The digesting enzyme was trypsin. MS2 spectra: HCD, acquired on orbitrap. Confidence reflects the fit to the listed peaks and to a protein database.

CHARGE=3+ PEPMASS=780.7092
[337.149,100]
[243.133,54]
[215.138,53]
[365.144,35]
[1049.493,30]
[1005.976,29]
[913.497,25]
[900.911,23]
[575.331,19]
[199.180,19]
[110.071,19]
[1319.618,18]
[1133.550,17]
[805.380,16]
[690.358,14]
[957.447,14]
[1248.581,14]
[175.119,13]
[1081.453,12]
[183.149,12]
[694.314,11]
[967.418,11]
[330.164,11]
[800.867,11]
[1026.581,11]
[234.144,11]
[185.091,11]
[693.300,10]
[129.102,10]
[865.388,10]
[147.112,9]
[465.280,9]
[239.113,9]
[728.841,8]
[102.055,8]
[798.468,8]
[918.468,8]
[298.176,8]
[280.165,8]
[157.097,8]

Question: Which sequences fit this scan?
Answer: LQ(deam)SPLAEGSHADGSAIDDTWLR
Confidence in the match: fairly confident

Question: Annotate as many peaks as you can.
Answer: y1 +R (175.119), y4 +TWL (575.331), y5 +D (690.358), y6 +D (805.380), y7 +I (918.468), y10 +GSA (1133.550), y11 +D (1248.581), y12 +A (1319.618), y13 2+ +H (728.841), y15 2+ +GS (800.867), y16 2+ +E (865.388), y17 2+ +A (900.911), y18 2+ +L (957.447), y19 2+ +P (1005.976), y20 2+ +S (1049.493), b2 +LQ(deam) (243.133), b3 +S (330.164), a2 (215.138), internal SP-CO (157.097), internal SP (185.091), internal SPL-H2O (280.165), internal SPL (298.176), E immonium (102.055), H immonium (110.071)

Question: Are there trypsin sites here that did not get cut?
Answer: Zero.